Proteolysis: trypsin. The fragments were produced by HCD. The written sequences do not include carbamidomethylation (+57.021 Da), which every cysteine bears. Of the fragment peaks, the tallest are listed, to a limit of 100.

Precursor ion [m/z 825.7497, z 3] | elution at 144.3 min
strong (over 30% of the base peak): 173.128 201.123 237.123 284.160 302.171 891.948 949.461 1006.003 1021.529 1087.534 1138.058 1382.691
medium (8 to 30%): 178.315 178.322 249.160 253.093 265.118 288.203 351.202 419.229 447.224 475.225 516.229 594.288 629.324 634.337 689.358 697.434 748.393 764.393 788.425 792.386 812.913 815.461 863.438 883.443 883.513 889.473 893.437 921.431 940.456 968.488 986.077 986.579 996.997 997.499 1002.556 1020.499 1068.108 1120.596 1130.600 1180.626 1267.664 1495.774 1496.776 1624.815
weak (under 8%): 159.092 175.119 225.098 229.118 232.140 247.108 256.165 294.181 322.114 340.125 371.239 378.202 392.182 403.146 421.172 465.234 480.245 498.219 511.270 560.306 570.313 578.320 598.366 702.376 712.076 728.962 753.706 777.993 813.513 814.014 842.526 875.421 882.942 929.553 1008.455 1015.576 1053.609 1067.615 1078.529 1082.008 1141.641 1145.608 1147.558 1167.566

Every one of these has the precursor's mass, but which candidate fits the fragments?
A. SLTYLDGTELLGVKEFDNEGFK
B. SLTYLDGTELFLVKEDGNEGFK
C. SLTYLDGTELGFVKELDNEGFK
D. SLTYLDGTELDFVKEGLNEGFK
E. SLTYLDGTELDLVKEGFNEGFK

Pick D, SLTYLDGTELDFVKEGLNEGFK. Count of matched b and y ions: 19 for A, 19 for B, 19 for C, 27 for D and 21 for E.

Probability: 99%
Ion assignments: 294.181 (y2) | 351.202 (y3) | 480.245 (y4) | 594.288 (y5) | 764.393 (y7) | 893.437 (y8) | 447.224 (y8²⁺) | 1021.529 (y9) | 511.270 (y9²⁺) | 1120.596 (y10) | 1267.664 (y11) | 634.337 (y11²⁺) | 1382.691 (y12) | 1495.774 (y13) | 748.393 (y13²⁺) | 1624.815 (y14) | 812.913 (y14²⁺) | 863.438 (y15²⁺) | 891.948 (y16²⁺) | 949.461 (y17²⁺) | 1006.003 (y18²⁺) | 1087.534 (y19²⁺) | 1138.058 (y20²⁺) | 201.123 (b2) | 302.171 (b3) | 465.234 (b4) | 578.320 (b5) | 689.358 (y6-H2O) | 875.421 (y8-H2O) | 882.942 (y16-H2O²⁺) | 883.443 (y16-NH3²⁺) | 940.456 (y17-H2O²⁺) | 996.997 (y18-H2O²⁺) | 997.499 (y18-NH3²⁺) | 1078.529 (y19-H2O²⁺) | 284.160 (b3-H2O) | 560.306 (b5-H2O) | 173.128 (a2) | 229.118 (int LD) | 237.123 (int TY-CO) | 247.108 (int TY-H2O) | 265.118 (int TY) | 378.202 (int LTY) | 392.182 (int YLD) | 403.146 (int DGTE) | 1496.776 (y13 isotope)